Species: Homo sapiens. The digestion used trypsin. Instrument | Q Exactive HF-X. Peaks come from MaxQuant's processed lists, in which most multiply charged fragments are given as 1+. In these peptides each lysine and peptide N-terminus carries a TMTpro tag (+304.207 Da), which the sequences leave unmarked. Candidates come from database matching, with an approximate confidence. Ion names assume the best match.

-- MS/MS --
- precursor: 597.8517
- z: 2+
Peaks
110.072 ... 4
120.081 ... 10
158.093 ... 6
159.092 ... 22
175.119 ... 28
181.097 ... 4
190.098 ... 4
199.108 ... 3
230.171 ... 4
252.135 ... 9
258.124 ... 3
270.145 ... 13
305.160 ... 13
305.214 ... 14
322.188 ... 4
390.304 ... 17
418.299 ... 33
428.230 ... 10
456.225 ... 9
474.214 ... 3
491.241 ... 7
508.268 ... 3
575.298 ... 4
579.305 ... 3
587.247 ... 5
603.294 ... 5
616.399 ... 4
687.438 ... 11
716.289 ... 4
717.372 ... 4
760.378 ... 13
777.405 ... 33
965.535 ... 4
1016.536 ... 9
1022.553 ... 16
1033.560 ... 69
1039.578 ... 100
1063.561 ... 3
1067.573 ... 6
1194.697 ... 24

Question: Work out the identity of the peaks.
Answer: {"y1": 175.119, "y2": 322.188, "y3": 508.268, "y4": 579.305, "y6": 777.405, "b1": 418.299, "b3": 616.399, "b4": 687.438, "y1-NH3": 158.093, "y2-NH3": 305.160, "y3-NH3": 491.241, "y6-NH3": 760.378, "a1": 390.304, "prec": 1194.697, "internal PTA-H2O": 252.135, "internal PTA": 270.145, "internal PTAW": 456.225, "internal PTAWF": 603.294, "Imm-F": 120.081, "Imm-W": 159.092, "intact tag": 305.214}

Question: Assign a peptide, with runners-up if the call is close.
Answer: IPTAWFR
Chance of being right: 98%

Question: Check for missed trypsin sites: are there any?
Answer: No.

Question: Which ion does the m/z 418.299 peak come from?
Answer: The annotation at m/z 418.299 is b1, which stands for the first residue (I), charge 1+.

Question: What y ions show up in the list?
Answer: y1, y2, y3, y4 and y6.

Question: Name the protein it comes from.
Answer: Obscurin-like protein 1 (OBSL1, O75147), residues 369 to 375.